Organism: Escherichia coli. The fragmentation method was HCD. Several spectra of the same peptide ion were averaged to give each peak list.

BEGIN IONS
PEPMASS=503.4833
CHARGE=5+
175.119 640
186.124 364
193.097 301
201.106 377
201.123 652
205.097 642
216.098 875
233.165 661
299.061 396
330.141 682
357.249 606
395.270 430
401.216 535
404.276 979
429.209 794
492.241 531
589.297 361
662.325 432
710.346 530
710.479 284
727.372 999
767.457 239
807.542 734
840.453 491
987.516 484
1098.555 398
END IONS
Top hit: SQNVYQFIDLQRVDPPKKPLK [fairly confident, 90%]
Mods: none; Theoretical neutral mass: 2512.3802 Da; Backbone bonds with an ion: 6 of 20; Protein: Glutamate synthase [NADPH] small chain (gltD, P09832); Protein positions: 2-22
Assigned peaks:
404.276  y7++
216.098  b2
429.209  b4
807.542  y7
330.141  b3
357.249  y3
401.216  a4
767.457  y13++